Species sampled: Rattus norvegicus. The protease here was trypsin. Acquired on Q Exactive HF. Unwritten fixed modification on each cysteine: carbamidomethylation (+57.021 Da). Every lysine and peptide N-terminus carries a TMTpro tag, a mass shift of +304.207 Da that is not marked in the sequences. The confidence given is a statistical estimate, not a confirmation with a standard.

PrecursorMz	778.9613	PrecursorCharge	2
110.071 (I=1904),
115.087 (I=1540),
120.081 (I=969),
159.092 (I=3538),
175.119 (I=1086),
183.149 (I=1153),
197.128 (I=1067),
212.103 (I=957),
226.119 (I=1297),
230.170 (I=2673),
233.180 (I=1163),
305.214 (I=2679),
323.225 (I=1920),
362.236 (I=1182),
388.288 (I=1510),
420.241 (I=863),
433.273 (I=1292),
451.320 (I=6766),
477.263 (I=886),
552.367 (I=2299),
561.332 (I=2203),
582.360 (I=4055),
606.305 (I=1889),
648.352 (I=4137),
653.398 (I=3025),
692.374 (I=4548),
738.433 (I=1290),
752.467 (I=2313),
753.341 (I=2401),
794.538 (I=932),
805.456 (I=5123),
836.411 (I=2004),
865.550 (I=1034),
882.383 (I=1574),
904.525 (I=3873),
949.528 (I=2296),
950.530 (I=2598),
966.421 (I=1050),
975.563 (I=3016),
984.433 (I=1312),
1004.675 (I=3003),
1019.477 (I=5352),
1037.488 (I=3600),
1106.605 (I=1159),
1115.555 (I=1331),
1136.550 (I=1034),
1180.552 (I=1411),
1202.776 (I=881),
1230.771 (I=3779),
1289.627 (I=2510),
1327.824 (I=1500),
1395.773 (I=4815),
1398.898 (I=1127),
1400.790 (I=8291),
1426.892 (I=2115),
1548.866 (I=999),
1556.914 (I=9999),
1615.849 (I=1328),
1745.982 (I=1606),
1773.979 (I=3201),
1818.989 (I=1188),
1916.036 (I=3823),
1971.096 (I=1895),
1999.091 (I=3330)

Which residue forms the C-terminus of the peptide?
K, that is, lysine.

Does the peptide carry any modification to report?
None.

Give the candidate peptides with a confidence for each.
  GAQMIVAMK	99%

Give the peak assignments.
- 1556.914: parent
- 451.320: y1
- 805.456: b5
- 692.374: b4
- 582.360: y2
- 904.525: b6
- 653.398: y3
- 975.563: b7
- 305.214: whole tag
- 752.467: y4
- 561.332: b3
- 433.273: b2
- 362.236: b1
- 1106.605: b8
- 865.550: y5

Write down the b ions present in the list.
b1, b2, b3, b4, b5, b6, b7 and b8.

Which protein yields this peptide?
Protein-serine O-palmitoleoyltransferase porcupine (Porcn, A0A8I5Y6B0), residues 125 to 133.